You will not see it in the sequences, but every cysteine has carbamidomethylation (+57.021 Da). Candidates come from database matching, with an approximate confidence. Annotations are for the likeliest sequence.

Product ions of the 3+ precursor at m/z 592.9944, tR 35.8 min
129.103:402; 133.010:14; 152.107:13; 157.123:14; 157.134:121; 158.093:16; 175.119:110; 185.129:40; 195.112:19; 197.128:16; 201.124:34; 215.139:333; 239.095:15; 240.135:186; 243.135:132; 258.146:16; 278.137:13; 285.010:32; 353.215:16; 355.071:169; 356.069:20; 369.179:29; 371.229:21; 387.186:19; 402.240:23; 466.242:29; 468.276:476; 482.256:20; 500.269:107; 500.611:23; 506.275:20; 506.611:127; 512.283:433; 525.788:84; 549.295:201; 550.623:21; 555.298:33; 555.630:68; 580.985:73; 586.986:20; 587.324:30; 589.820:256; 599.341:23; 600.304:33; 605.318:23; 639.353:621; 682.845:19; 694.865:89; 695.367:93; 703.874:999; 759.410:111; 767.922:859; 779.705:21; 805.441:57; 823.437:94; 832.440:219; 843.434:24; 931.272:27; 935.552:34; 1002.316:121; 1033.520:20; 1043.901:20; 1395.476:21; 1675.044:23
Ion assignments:
- y1, 175.119
- y3, 466.242
- y7, 935.552
- y7^2, 468.276
- y8^2, 525.788
- y9^2, 589.820
- y10^2, 639.353
- y11^2, 703.874
- y12^2, 767.922
- y12^3, 512.283
- y13^2, 832.440
- y13^3, 555.298
- b2, 243.135
- b3, 371.229
- b4, 500.269
- b5, 599.341
- y1-17, 158.093
- y4-17, 605.318
- y6-17, 805.441
- y11-18^2, 694.865
- y11-17^2, 695.367
- y12-17^2, 759.410
- y13-18^2, 823.437
- b3-18, 353.215
- a2, 215.139
- precursor-18^3, 586.986
- int TV, 201.124
- int EK-18, 240.135
- int EK, 258.146
- int EKE-18, 369.179
- int EKE, 387.186
- precursor-18^3 iso1, 587.324
Possible sequences:
#1 LEKEVQDLTVRYQR: 0.99
Modified residues: none | Formula: C77H129N23O25 | Calculated monoisotopic mass: 1775.9530 Da | Share of listed intensity explained: 76% | Backbone bonds with an ion: 9 of 13 | Observed mass: 1775.961 Da

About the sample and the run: The material is from Homo sapiens. Digestion enzyme: trypsin. MS2 fragmentation method: HCD.